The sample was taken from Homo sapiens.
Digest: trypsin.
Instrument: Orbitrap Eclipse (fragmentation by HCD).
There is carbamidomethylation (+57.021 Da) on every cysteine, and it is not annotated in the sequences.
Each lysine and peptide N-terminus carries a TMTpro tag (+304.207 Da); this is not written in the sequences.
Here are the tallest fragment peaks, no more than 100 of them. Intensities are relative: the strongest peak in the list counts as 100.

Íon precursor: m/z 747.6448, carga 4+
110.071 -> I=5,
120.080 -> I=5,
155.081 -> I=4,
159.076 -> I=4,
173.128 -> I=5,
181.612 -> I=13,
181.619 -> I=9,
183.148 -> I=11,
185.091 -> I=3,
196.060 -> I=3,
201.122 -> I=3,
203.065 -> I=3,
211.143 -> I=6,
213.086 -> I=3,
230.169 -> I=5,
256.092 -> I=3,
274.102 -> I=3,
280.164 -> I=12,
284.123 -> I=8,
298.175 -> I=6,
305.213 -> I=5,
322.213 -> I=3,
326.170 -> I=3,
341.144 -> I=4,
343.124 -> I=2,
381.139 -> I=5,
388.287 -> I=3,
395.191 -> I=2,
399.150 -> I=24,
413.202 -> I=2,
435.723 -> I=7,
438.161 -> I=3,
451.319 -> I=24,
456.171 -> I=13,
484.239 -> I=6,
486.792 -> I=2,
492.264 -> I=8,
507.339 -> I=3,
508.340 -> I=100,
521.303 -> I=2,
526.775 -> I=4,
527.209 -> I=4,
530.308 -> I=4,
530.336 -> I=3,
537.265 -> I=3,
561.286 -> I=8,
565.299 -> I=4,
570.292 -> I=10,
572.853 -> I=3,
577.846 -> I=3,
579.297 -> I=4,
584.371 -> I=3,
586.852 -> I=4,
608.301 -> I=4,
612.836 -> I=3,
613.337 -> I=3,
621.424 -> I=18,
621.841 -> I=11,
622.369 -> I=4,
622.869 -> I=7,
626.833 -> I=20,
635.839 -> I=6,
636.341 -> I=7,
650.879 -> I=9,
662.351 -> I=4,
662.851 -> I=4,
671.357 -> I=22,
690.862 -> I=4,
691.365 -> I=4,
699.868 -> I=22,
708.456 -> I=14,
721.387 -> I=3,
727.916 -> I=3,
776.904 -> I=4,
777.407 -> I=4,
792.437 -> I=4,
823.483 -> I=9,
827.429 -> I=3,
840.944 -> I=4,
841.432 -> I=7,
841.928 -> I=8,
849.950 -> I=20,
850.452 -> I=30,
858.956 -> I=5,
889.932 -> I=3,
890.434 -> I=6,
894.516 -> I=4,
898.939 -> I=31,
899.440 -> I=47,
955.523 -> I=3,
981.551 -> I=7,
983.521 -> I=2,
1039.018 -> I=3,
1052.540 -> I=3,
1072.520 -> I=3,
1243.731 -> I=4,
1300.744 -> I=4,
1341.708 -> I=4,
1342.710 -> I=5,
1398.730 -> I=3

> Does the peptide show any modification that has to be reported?
Yes. On the peptide: phosphorylation on S2.

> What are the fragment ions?
y2 (508.340), b14++ isotope (899.440), b14++ (898.939), b14-H3PO4++ isotope (850.452), y1 (451.319), int PGED (399.150), b10++ (699.868), b9++ (671.357), b14-H3PO4++ (849.950), b8-H2O++ (626.833), y3 (621.424), y4 (708.456), int PLS-H2O (280.164), int PL-CO (183.148), b7-H2O++ (570.292), b10-H3PO4++ (650.879), y5 (823.483), int PGE (284.123), b5++ (492.264), b13++ isotope (841.928), y7 (981.551), b4++ (435.723), b8++ isotope (636.341), b13++ (841.432), b14-NH3++ (890.434), int PLS (298.175), int PLSAD (484.239), int PL (211.143), b8++ (635.839), int LS-CO (173.128), tag ion (305.213), b9 isotope (1342.710), b9-H3PO4 (1243.731), b7-H3PO4++ (530.308), b6-H2O++ (526.775), b7++ (579.297), int GP (155.081), b9-H3PO4++ (622.369), b13-H3PO4++ (792.437), b9 (1341.708), b8-H3PO4++ (586.852), b9-H2O++ isotope (662.851), b10-H3PO4 (1300.744), b12++ isotope (777.407), b9-H2O++ (662.351), int SA (159.076), b10-H2O++ isotope (691.365), int GPGE (341.144), b12++ (776.904), y6 (894.516), b10-H2O++ (690.862), a5 (955.523), int SAD (274.102), b2-H3PO4 (530.336), b10 (1398.730), int DPL (326.170), int LS (201.122), int DS (203.065), b17-NH3++ (1039.018), b6-H2O (1052.540), int DP-CO (185.091), int SAD-H2O (256.092), b14-H2O++ (889.932), b3-H3PO4++ (322.213), int DP (213.086), b12-H3PO4++ (727.916), int DPLS (413.202), b6-H3PO4++ (486.792), b5 (983.521)

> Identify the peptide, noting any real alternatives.
RS[Phospho]LELSSLAGPGEDPLSADSLGK, firm